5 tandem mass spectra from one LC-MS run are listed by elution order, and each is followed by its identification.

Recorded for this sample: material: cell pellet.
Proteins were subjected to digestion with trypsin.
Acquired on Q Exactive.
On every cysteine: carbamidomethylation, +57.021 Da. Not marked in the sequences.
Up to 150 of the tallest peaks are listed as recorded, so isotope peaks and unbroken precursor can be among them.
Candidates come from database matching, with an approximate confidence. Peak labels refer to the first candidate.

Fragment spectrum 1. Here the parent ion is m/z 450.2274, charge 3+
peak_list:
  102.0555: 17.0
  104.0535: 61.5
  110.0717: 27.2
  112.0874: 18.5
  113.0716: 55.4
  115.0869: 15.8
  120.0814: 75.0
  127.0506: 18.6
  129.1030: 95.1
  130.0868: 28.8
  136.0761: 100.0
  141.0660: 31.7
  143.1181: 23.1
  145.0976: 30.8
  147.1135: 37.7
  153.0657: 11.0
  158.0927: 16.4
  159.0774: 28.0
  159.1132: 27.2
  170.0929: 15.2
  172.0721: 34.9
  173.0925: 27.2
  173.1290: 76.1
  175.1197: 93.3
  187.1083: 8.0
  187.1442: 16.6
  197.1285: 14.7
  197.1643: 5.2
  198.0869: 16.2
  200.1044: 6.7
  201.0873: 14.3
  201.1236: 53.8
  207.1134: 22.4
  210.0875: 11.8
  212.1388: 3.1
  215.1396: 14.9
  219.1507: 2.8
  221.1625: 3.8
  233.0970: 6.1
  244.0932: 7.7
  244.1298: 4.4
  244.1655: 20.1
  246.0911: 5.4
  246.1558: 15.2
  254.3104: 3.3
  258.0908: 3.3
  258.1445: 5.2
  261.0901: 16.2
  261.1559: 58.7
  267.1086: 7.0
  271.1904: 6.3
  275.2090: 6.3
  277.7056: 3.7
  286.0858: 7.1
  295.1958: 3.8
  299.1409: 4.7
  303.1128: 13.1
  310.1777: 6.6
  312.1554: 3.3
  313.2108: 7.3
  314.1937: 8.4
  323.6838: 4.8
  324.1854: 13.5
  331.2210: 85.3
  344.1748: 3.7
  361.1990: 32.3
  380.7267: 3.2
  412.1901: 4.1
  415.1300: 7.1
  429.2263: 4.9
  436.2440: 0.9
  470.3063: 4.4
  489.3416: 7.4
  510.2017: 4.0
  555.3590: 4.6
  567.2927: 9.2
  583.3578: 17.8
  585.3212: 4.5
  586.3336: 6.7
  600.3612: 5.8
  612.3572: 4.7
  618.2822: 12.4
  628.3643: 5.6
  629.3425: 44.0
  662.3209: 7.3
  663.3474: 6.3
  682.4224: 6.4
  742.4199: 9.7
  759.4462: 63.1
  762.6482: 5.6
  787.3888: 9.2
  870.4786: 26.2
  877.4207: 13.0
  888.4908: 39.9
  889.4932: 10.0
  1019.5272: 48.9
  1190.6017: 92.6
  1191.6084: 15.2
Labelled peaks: 175.1197 = y1+ +R; 331.2210 = y2+ +R; 323.6838 = y5++ +SLD; 759.4462 = y6+ +I; 888.4908 = y7+ +E; 1019.5272 = y8+ +M; 567.2927 = y9++ +N; 1190.6017 = y10+ +G; 159.0774 = b2+ +GT; 158.0927 = y1-NH3+; 313.2108 = y2-H2O+; 314.1937 = y2-NH3+; 429.2263 = y3-NH3+; 628.3643 = y5-H2O+; 629.3425 = y5-NH3+; 742.4199 = y6-NH3+; 870.4786 = y7-H2O+; 436.2440 = y7-NH3++; 141.0660 = b2-H2O+; 198.0869 = b3-H2O+; 303.1128 = internal-GNM; 102.0555 = immonium E; 104.0535 = immonium M; 112.0874 = immonium R-NH3; 889.4932 = y7+ M+1; 1191.6084 = y10+ M+1
Ranking:
* GTGNMEISLDRR (0.99)
Calculated monoisotopic mass: 1347.6565 Da; Error: +2.9 ppm; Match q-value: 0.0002; Neutral mass: 1347.660 Da; Order not fixed by the main ion series: G1-T2, S8-D10

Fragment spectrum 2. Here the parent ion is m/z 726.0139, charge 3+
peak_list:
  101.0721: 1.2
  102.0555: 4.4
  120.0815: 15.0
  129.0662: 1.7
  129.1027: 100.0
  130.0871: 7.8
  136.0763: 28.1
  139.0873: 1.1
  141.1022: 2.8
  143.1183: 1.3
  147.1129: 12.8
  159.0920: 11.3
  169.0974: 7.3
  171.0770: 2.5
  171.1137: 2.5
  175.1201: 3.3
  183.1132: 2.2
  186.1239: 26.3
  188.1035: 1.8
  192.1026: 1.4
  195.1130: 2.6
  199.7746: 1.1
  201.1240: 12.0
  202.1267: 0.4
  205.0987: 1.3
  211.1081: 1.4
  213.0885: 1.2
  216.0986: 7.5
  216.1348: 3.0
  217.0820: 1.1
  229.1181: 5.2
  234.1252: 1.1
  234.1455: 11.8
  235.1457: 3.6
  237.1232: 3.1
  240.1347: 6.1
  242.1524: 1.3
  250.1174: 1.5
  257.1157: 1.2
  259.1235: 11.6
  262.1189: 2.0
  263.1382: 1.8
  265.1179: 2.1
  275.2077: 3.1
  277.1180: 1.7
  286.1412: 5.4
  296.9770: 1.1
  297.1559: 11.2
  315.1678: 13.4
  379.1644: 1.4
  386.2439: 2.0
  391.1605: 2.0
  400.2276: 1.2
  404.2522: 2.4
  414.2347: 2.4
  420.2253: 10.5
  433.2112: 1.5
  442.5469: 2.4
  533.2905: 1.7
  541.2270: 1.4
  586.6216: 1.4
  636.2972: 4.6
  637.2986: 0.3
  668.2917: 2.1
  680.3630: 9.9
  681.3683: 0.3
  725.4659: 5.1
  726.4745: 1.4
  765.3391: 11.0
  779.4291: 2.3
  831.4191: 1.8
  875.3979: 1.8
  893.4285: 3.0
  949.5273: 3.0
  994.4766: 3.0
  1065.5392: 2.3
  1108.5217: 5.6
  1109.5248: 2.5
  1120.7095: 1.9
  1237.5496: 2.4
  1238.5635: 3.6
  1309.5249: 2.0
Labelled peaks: 147.1129 = y1+ +K; 234.1455 = y2+ +S; 420.2253 = y3+ +W; 636.2972 = y5+ +TD; 765.3391 = y6+ +E; 893.4285 = y7+ +K; 994.4766 = y8+ +T; 1108.5217 = y9+ +N; 1237.5496 = y10+ +E; 186.1239 = b2+ +GK; 315.1678 = b3+ +E; 414.2347 = b4+ +V; 129.1027 = y1-H2O+; 130.0871 = y1-NH3+; 216.1348 = y2-H2O+; 259.1235 = y4-H2O++; 169.0974 = b2-NH3+; 297.1559 = b3-H2O+; 188.1035 = internal-TN-CO; 201.1240 = internal-EV-CO; 211.1081 = internal-EV-H2O; 216.0986 = internal-TN; 217.0820 = internal-TD; 229.1181 = internal-EV; 234.1252 = internal-NF-CO; 235.1457 = internal-VY-CO; 237.1232 = internal-YT-CO; 262.1189 = internal-NF; 263.1382 = internal-VY; 265.1179 = internal-YT; 277.1180 = internal-FE; 391.1605 = internal-NFE; 102.0555 = immonium E; 120.0815 = immonium F; 136.0763 = immonium Y; 159.0920 = immonium W; 202.1267 = internal-EV-CO M+1; 637.2986 = y5+ M+1; 1109.5248 = y9+ M+1; 1238.5635 = y10+ M+1
Ranking:
* GKEVYTNFENTKETDWSK (0.99)
Calculated monoisotopic mass: 2175.0120 Da; Error: +3.6 ppm; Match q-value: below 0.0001; Neutral mass: 2175.020 Da; Order not fixed by the main ion series: G1-K2, Y5-F8, T14-D15
Apparently also in the isolation window: IGNTDGLVFEEKK/2 at m/z 725.39, with 171.1137 = b2+; 275.2077 = y2+; 404.2522 = y3+; 533.2905 = y4+; 680.3630 = y5+; 779.4291 = y6+

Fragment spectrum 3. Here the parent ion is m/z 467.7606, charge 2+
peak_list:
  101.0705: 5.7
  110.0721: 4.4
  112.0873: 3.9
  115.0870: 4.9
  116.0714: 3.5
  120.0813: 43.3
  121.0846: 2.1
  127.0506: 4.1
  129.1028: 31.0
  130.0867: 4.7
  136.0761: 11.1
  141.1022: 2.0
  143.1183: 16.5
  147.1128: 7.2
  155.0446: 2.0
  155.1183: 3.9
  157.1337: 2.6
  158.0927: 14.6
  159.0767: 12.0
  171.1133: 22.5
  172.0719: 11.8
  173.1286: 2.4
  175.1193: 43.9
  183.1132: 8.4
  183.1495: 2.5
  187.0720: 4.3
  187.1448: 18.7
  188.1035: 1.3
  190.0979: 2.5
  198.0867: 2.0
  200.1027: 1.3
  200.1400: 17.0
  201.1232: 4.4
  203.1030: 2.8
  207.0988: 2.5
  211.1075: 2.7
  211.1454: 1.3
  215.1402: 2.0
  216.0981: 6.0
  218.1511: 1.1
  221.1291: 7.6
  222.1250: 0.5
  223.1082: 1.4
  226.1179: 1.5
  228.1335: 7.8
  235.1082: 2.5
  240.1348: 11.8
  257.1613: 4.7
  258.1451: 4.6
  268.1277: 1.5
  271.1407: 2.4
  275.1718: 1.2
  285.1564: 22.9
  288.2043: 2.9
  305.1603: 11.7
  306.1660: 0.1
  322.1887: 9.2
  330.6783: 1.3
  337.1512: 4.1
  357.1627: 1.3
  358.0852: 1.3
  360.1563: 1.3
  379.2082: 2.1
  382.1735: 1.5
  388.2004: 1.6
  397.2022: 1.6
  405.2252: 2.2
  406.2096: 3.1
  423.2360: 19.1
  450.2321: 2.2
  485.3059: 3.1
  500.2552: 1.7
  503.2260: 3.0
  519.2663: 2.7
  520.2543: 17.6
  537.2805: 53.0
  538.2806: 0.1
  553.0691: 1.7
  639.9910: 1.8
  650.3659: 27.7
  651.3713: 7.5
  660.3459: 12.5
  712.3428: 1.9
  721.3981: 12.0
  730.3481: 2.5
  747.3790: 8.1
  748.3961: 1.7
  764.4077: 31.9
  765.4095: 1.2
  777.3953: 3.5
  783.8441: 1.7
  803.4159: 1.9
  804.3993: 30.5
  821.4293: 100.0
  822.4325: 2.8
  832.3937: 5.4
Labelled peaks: 175.1193 = y1+ +R; 322.1887 = y2+ +F; 423.2360 = y3+ +T; 537.2805 = y4+ +N; 650.3659 = y5+ +L; 764.4077 = y6+ +N; 821.4293 = y7+ +G; 171.1133 = b2+ +LG; 285.1564 = b3+ +N; 158.0927 = y1-NH3+; 305.1603 = y2-NH3+; 405.2252 = y3-H2O+; 406.2096 = y3-NH3+; 519.2663 = y4-H2O+; 520.2543 = y4-NH3+; 747.3790 = y6-NH3+; 803.4159 = y7-H2O+; 804.3993 = y7-NH3+; 268.1277 = b3-NH3+; 143.1183 = a2+; 257.1613 = a3+; 172.0719 = internal-GN; 188.1035 = internal-NT-CO; 198.0867 = internal-NT-H2O; 200.1400 = internal-NL-CO; 216.0981 = internal-NT; 228.1335 = internal-NL; 112.0873 = immonium R-NH3; 120.0813 = immonium F; 121.0846 = immonium F M+1; 306.1660 = y2-NH3+ M+1; 538.2806 = y4+ M+1; 651.3713 = y5+ M+1; 765.4095 = y6+ M+1; 822.4325 = y7+ M+1
Ranking:
* LGNLNTFR (0.99)
Calculated monoisotopic mass: 933.5032 Da; Error: +3.7 ppm; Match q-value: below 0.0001; Neutral mass: 933.507 Da; Order not fixed by the main ion series: none

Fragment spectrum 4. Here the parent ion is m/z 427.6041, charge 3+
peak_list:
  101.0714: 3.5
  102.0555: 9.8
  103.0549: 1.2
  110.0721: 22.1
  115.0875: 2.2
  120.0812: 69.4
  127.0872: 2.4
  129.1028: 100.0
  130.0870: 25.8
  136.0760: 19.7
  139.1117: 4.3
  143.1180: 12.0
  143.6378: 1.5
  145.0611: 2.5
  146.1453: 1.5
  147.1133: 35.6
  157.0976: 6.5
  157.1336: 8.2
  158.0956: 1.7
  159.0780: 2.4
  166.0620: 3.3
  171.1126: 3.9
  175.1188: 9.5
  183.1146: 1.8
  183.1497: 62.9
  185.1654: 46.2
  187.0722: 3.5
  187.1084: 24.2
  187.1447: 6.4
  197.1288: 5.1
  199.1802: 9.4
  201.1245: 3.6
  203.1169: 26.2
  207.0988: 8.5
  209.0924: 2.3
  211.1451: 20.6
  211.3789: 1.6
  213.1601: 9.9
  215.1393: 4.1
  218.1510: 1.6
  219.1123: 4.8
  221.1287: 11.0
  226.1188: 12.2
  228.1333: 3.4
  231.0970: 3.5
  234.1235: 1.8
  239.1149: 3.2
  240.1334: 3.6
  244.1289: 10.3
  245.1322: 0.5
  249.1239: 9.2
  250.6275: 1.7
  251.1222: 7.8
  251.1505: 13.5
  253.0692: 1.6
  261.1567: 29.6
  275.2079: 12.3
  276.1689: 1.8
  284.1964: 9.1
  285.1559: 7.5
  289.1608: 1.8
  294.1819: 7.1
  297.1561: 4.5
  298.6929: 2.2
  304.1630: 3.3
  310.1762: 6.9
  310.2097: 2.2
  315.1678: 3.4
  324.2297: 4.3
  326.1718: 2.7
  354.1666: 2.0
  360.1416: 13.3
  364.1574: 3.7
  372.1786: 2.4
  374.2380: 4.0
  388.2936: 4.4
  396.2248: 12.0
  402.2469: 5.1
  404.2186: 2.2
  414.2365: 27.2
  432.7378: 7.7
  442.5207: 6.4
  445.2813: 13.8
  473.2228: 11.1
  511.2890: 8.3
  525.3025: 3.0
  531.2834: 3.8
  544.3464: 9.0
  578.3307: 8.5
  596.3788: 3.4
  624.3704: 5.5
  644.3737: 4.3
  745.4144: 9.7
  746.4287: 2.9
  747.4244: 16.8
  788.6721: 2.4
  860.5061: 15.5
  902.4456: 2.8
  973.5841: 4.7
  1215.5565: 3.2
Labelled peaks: 147.1133 = y1+ +K; 261.1567 = y2+ +N; 374.2380 = y3+ +I; 445.2813 = y4+ +A; 544.3464 = y5+ +V; 187.0722 = b2+ +DA; 315.1678 = b3+ +K; 414.2365 = b4+ +V; 511.2890 = b5+ +P; 624.3704 = b6+ +I; 129.1028 = y1-H2O+; 130.0870 = y1-NH3+; 244.1289 = y2-NH3+; 297.1561 = b3-H2O+; 396.2248 = b4-H2O+; 159.0780 = a2+; 596.3788 = a6+; 245.1322 = y2-NH3+ M+1
Ranking:
* DAKVPIIVAINK (0.99)
Calculated monoisotopic mass: 1279.7864 Da; Error: +3.2 ppm; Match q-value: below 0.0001; Neutral mass: 1279.790 Da; Order not fixed by the main ion series: D1-A2

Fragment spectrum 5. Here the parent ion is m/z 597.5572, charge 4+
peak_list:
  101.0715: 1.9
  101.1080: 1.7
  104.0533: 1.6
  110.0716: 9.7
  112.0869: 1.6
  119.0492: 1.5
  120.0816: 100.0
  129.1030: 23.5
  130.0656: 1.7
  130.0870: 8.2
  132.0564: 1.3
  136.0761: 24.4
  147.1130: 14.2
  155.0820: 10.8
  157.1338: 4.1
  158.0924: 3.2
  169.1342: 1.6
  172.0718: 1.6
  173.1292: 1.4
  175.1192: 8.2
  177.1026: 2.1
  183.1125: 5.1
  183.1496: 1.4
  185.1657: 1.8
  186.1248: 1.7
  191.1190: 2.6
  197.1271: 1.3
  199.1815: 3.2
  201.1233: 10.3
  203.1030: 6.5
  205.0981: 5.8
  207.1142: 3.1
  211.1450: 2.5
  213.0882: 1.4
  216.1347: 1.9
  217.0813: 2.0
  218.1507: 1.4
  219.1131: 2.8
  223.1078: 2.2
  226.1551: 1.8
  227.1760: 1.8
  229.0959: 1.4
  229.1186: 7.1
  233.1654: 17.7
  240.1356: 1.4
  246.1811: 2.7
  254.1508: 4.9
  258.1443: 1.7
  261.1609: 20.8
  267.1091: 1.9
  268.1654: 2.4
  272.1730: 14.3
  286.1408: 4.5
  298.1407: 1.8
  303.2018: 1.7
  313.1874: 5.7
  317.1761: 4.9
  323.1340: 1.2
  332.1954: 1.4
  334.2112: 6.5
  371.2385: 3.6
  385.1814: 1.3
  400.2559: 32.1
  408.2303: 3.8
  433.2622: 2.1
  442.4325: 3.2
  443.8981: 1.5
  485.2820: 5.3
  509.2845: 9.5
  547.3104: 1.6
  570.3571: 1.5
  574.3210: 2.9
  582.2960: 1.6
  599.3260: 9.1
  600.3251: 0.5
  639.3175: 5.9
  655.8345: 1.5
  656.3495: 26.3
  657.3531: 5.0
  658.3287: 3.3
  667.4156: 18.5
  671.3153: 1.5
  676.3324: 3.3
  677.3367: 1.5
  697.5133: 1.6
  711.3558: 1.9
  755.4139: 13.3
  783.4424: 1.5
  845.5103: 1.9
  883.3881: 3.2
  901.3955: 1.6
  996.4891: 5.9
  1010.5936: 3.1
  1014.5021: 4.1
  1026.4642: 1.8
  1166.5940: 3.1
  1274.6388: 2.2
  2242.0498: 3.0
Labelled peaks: 175.1192 = y1+ +R; 272.1730 = y2+ +P; 371.2385 = y3+ +V; 186.1248 = y3++; 485.2820 = y4+ +N; 599.3260 = y5+ +N; 656.3495 = y6+ +G; 755.4139 = y7+ +V; 261.1609 = b2+ +FL; 408.2303 = b3+ +F; 158.0924 = y1-NH3+; 582.2960 = y5-NH3+; 639.3175 = y6-NH3+; 711.3558 = b6-H2O+; 233.1654 = a2+; 169.1342 = internal-VP-CO; 172.0718 = internal-GN; 173.1292 = internal-TV-CO; 183.1125 = internal-TV-H2O; 191.1190 = internal-FA-CO; 197.1271 = internal-VP; 201.1233 = internal-TV; 216.1347 = internal-SK; 217.0813 = internal-SE; 219.1131 = internal-FA; 229.0959 = internal-NN; 313.1874 = internal-PSK; 332.1954 = internal-LFA; 385.1814 = internal-VGNN; 676.3324 = internal-PSKFDT; 101.1080 = immonium K; 112.0869 = immonium R-NH3; 120.0816 = immonium F; 136.0761 = immonium Y; 600.3251 = y5+ M+1; 657.3531 = y6+ M+1; 677.3367 = internal-PSKFDT M+1
Ranking:
* FLFAYSEPSKFDTVVGNNVPR (0.90)
Calculated monoisotopic mass: 2386.1957 Da; Error: +1.7 ppm; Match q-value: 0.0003; Neutral mass: 2386.200 Da; Order not fixed by the main ion series: F1-L2, A4-V14